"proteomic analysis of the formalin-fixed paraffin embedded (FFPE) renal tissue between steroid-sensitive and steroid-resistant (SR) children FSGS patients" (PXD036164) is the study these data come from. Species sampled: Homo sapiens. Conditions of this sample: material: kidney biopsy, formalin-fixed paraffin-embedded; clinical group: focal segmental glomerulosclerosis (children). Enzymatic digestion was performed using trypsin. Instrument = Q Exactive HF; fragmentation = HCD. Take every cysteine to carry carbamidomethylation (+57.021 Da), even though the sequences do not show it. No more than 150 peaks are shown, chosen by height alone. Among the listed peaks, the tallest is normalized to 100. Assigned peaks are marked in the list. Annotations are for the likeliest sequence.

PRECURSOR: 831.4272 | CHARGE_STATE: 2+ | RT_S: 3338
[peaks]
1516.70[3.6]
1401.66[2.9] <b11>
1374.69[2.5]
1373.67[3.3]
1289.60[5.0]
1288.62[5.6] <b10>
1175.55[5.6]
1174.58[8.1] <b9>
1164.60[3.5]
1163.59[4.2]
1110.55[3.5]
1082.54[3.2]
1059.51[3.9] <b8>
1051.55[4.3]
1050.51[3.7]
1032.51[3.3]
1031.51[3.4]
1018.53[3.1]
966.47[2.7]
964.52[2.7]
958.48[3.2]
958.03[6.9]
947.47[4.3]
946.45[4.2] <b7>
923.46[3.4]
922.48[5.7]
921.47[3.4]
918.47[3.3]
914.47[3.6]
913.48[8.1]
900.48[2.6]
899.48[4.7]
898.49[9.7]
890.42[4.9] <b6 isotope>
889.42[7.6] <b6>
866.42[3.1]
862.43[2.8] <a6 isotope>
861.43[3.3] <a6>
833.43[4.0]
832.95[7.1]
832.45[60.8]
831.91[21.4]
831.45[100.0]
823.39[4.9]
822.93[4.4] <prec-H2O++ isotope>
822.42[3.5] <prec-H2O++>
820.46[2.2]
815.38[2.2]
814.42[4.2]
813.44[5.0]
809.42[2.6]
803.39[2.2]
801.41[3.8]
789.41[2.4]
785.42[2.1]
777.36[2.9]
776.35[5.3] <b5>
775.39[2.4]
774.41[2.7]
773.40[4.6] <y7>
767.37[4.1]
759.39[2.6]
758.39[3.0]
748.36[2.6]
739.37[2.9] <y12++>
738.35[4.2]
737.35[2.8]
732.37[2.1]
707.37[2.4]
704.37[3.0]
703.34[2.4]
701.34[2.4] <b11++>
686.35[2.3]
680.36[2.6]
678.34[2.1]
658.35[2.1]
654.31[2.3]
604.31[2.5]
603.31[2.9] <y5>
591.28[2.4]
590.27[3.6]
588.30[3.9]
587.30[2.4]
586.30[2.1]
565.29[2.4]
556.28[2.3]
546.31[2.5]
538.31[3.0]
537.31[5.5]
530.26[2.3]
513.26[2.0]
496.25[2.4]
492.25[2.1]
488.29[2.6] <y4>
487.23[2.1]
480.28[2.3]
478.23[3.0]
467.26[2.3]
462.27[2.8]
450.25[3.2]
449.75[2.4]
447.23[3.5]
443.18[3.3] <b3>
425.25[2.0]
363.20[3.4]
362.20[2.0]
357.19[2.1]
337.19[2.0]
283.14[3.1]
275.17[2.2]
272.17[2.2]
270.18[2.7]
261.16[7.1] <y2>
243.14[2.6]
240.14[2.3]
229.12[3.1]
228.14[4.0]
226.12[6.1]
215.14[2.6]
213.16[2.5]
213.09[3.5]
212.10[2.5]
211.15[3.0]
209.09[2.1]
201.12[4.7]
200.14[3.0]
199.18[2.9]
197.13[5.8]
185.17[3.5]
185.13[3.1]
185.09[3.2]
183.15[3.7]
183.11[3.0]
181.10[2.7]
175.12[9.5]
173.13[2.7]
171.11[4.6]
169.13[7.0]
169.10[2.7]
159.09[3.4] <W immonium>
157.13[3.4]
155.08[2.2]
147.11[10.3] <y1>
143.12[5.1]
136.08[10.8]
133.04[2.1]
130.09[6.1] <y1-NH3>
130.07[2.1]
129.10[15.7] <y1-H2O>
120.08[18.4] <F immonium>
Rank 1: (+27.99)-REEFWLGLDNLNK, probability 35%
Precursor neutral mass: 1660.840 Da